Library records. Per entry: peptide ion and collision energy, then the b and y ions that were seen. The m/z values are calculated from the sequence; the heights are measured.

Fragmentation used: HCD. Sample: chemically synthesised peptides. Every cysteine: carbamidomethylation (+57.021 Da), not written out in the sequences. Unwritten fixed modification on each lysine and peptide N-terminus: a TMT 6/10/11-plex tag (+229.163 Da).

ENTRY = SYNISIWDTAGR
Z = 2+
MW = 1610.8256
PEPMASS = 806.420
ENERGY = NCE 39
peak_mz I(rel) annotation
175.119 330 y1
232.140 60 y2
303.178 70 y3
317.202 290 b1
404.225 999 y4
480.266 160 b2
519.252 70 y5
594.308 509 b3
705.331 80 y6
707.393 290 b4
794.425 380 b5
818.416 50 y7
905.448 170 y8
907.509 290 b6
1018.532 60 y9
1132.575 110 y10
1208.615 150 b8
1295.638 80 y11
1437.721 90 b11
//

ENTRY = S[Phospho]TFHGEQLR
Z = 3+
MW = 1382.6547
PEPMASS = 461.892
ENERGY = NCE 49
peak_mz I(rel) annotation
175.119 999 y1
288.203 180 y2
370.196 100 y6²⁺
391.675 30 b4²⁺
397.169 180 b1
416.262 290 y3
420.186 10 b5²⁺
498.216 20 b2
545.304 100 y4
602.326 789 y5
645.285 50 b3
739.385 110 y6
886.453 10 y7
//

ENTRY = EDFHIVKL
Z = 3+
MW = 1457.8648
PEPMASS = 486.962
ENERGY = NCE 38
peak_mz I(rel) annotation
359.213 70 b1
379.687 659 b4²⁺
419.789 50 y5²⁺
436.229 60 b5²⁺
474.240 999 b2
485.763 10 b6²⁺
489.360 549 y2
493.323 20 y6²⁺
588.428 689 y3
621.308 859 b3
701.512 220 y4
758.367 200 b4
//

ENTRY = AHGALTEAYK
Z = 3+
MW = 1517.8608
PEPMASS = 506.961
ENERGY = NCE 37
peak_mz I(rel) annotation
219.637 290 b2²⁺
248.147 879 b3²⁺
270.173 140 y2²⁺
283.666 999 b4²⁺
301.207 120 b1
340.208 300 b5²⁺
376.276 819 y1
390.732 100 b6²⁺
438.266 140 b2
455.253 110 b7²⁺
490.772 40 b8²⁺
495.288 360 b3
539.339 859 y2
566.325 889 b4
610.376 689 y3
679.409 230 b5
739.419 360 y4
780.457 50 b6
840.466 300 y5
909.499 60 b7
953.551 50 y6
//

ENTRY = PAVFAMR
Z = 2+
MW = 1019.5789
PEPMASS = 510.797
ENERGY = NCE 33
peak_mz I(rel) annotation
175.119 999 y1
306.159 30 y2
377.197 40 y3
398.260 170 b2
497.328 579 b3
524.265 80 y4
623.333 100 y5
644.397 420 b4
694.370 90 y6
715.434 629 b5
846.474 260 b6
//

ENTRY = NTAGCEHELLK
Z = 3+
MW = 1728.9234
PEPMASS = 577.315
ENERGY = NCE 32
peak_mz I(rel) annotation
344.213 30 b1
376.276 629 y1
434.776 200 y5²⁺
445.261 30 b2
489.360 579 y2
499.298 20 y6²⁺
500.229 709 b7²⁺
516.298 70 b3
564.751 999 b8²⁺
573.319 100 b4
602.444 689 y3
621.293 380 b9²⁺
643.342 30 y9²⁺
677.835 100 b10²⁺
693.866 30 y10²⁺
731.486 549 y4
733.350 140 b5
862.393 549 b6
868.545 70 y5
999.452 20 b7
1128.494 10 b8
//

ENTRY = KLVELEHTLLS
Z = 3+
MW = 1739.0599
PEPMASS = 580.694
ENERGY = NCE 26
peak_mz I(rel) annotation
110.071 176 H immonium
219.134 352 y2
400.294 118 b3²⁺
433.266 59 y4
464.815 59 b4²⁺
521.357 118 b5²⁺
585.879 999 b6²⁺
654.408 823 b7²⁺
704.932 764 b8²⁺
761.474 352 b9²⁺
1170.750 59 b6
//